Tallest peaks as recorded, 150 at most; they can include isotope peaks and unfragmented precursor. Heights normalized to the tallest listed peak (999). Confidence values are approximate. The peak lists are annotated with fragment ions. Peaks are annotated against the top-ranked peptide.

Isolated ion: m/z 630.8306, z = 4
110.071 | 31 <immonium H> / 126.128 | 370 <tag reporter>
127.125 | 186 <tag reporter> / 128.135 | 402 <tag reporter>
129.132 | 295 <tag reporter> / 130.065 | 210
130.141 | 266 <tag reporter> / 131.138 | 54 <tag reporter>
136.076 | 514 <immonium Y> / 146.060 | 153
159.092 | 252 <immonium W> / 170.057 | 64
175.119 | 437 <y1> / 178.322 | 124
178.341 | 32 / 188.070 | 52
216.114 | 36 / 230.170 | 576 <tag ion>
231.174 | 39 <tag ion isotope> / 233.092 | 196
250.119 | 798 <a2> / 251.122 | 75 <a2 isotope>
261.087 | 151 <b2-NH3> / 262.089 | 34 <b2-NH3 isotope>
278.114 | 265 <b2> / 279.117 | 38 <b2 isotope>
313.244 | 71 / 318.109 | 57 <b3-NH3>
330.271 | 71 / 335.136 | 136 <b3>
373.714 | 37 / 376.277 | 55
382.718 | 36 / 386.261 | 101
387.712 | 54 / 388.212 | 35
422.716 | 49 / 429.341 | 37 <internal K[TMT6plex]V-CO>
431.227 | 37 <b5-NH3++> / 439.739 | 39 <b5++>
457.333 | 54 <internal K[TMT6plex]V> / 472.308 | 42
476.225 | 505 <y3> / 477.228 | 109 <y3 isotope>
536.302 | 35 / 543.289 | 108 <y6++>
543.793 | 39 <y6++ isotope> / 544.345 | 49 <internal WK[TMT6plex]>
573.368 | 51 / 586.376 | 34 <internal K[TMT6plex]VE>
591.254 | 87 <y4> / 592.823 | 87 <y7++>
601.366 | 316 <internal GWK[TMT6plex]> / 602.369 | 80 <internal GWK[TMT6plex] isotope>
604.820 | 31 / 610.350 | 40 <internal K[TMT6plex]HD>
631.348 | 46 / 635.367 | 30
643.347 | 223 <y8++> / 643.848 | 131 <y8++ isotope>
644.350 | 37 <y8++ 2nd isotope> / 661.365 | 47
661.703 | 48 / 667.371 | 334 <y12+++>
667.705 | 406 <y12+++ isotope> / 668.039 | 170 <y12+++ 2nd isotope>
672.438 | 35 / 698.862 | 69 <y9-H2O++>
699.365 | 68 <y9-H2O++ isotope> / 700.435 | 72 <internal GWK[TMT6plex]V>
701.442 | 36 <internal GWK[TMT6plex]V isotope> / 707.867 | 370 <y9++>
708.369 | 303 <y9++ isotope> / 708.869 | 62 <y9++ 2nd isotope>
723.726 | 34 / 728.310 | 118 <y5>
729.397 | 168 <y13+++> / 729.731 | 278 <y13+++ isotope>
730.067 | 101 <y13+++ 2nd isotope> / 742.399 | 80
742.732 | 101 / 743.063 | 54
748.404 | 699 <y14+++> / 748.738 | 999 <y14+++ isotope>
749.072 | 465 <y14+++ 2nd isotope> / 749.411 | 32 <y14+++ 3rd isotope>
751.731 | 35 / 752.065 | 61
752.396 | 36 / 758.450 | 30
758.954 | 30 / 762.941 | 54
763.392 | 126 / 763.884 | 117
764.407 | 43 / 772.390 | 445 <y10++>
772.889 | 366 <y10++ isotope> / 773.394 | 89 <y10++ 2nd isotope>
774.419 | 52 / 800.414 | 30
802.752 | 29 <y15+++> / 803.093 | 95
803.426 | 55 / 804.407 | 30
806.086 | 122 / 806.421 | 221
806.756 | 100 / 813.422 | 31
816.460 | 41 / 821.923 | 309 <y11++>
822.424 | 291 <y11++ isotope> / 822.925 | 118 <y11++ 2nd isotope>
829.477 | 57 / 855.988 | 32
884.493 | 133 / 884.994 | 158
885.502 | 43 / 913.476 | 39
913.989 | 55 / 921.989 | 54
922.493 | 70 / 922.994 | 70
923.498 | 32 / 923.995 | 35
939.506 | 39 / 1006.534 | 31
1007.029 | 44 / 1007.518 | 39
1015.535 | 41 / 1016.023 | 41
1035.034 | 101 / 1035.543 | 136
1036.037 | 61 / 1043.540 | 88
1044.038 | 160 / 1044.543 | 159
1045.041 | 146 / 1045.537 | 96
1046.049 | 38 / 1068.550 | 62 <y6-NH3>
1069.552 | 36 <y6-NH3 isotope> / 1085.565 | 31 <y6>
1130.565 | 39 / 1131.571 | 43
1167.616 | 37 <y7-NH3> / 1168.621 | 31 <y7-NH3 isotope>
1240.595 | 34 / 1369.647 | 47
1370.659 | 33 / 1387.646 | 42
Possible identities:
  NYGWK[TMT6plex]VEETVK[TMT6plex]HDWDR (0.99)
Mods: a TMT 6/10/11-plex tag on K5 and a TMT 6/10/11-plex tag on K11; Share of listed intensity explained: 71%; Cleavages seen: 14 of 15; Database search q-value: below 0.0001; Source protein: Thioredoxin reductase 1, cytoplasmic (TXNRD1, Q16881); Residues: 235-250; Taxon: Homo sapiens; Order not fixed by the main ion series: W14-D15

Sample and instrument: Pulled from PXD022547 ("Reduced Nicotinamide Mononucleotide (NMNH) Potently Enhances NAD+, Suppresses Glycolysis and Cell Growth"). Derived from Homo sapiens. Conditions of this sample: material: cultured cells. Digestion: trypsin. Acquisition: HCD on Orbitrap Fusion Lumos.